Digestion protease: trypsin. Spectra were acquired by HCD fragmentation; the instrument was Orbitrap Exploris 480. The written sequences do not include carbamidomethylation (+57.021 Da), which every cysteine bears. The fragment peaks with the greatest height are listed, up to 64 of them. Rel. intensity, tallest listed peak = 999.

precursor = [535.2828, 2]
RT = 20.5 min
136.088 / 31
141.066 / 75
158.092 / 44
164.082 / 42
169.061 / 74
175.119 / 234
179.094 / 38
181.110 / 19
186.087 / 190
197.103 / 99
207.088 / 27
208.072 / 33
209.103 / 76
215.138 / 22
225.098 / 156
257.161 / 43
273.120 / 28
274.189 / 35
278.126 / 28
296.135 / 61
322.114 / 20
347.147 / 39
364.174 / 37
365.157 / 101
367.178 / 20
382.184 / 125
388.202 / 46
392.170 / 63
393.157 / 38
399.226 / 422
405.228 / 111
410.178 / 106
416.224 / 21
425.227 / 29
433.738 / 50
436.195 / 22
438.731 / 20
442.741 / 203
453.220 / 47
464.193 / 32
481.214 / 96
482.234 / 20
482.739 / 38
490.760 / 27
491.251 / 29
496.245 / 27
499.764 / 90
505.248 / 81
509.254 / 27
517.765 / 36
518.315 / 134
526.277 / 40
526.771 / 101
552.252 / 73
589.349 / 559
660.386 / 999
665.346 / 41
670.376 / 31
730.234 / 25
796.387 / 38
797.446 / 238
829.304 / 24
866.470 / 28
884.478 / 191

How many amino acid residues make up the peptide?
Peptide length = 10 residues.

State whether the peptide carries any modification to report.
The answer is no.

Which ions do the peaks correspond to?
y1 +R at 175.119 | y2 +V at 274.189 | y3 +M at 405.228 | y4 +I at 518.315 | y5 +A at 589.349 | y6 +A at 660.386 | y7 +H at 797.446 | y7++ at 399.226 | y8 +S at 884.478 | y8++ at 442.741 | y9++ +N at 499.764 | b2 +AN at 186.087 | b3 +S at 273.120 | b4 +H at 410.178 | b5 +A at 481.214 | b6 +A at 552.252 | y2-NH3 at 257.161 | y3-NH3 at 388.202 | y8-H2O at 866.470 | y8-H2O++ at 433.738 | y9-H2O++ at 490.760 | y9-NH3++ at 491.251 | b2-NH3 at 169.061 | b4-H2O at 392.170 | b5-NH3 at 464.193 | a2 at 158.092 | a4 at 382.184 | a5 at 453.220 | precursor-H2O++ at 526.277 | precursor-NH3++ at 526.771 | HA-CO internal at 181.110 | SH-CO internal at 197.103 | SH-H2O internal at 207.088 | HA internal at 209.103 | SH internal at 225.098 | SHA-H2O internal at 278.126 | SHA internal at 296.135

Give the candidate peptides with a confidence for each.
ANSHAAIMVR (high)

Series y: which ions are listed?
y1, y2, y3, y4, y5, y6, y7, y8 and y9.

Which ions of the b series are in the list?
b2, b3, b4, b5 and b6.

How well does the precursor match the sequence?
The calculated m/z comes out at 535.2822, for an error of +1.1 ppm.

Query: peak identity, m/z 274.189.
It is y2 at m/z 274.189: the last 2 residues (VR), charge 1+.